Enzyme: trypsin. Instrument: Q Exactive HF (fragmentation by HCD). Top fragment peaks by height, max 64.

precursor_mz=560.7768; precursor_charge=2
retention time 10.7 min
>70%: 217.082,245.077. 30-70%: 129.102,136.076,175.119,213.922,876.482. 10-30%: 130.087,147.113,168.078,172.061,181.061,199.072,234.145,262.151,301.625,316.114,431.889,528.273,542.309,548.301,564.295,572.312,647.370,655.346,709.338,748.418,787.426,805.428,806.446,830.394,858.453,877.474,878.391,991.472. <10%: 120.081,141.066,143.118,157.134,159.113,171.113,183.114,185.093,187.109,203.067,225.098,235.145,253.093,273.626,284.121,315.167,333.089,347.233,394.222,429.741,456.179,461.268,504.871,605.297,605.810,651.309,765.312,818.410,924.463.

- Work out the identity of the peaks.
  147.113 = y1, 234.145 = y2, 347.233 = y3, 461.268 = y4, 548.301 = y5, 647.370 = y6, 748.418 = y7, 805.428 = y8, 876.482 = y9, 245.077 = b2, 316.114 = b3, 129.102 = y1-H2O, 130.087 = y1-NH3, 787.426 = y8-H2O, 394.222 = y8-H2O++, 858.453 = y9-H2O, 429.741 = y9-H2O++, 456.179 = b5-H2O, 217.082 = a2, 159.113 = internal VS-CO, 187.109 = internal VS, 315.167 = internal SNI

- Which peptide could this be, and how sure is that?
  DEAGTVSNISK
Match confidence: high, 99%